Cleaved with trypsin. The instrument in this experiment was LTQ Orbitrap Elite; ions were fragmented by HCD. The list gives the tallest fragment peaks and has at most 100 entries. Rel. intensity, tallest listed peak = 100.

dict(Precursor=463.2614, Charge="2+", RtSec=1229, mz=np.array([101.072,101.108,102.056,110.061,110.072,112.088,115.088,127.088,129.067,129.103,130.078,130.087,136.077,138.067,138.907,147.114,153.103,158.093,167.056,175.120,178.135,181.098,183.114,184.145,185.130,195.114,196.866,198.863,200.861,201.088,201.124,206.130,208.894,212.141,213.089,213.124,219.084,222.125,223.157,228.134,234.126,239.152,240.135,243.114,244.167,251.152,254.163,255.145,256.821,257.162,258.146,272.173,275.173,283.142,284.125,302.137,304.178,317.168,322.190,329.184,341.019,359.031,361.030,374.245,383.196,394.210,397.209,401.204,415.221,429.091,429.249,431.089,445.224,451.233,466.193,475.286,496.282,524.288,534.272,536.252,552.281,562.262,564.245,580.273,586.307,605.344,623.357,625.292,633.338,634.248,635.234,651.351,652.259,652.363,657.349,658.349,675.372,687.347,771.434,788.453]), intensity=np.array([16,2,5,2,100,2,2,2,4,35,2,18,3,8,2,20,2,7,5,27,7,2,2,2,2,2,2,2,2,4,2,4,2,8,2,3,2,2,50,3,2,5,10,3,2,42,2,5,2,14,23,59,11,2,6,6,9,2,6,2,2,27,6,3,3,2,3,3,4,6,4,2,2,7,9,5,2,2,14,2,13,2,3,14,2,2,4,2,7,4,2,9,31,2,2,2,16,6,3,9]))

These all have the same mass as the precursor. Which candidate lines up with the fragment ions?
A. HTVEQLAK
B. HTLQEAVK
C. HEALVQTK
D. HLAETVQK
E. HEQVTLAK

Choose D, HLAETVQK.

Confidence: very strong, 99%
Assigned peaks:
101.072 → Q immonium
101.108 → K immonium
102.056 → E immonium
110.072 → H immonium
129.103 → y1-H2O
130.087 → y1-NH3
147.114 → y1
183.114 → int. TV-H2O
185.130 → int. LA
201.088 → int. AE
201.124 → int. TV
223.157 → a2
228.134 → int. VQ
251.152 → b2
257.162 → y2-H2O
258.146 → y2-NH3
275.173 → y2
284.125 → int. AET-H2O
302.137 → int. AET
304.178 → b3-H2O
322.190 → b3
329.184 → y6-H2O²⁺
374.245 → y3
401.204 → int. AETV
415.221 → int. LAET
451.233 → b4
475.286 → y4
524.288 → a5
534.272 → b5-H2O
552.281 → b5
623.357 → a6
633.338 → b6-H2O
651.351 → b6
658.349 → y6-NH3
675.372 → y6
771.434 → y7-NH3
788.453 → y7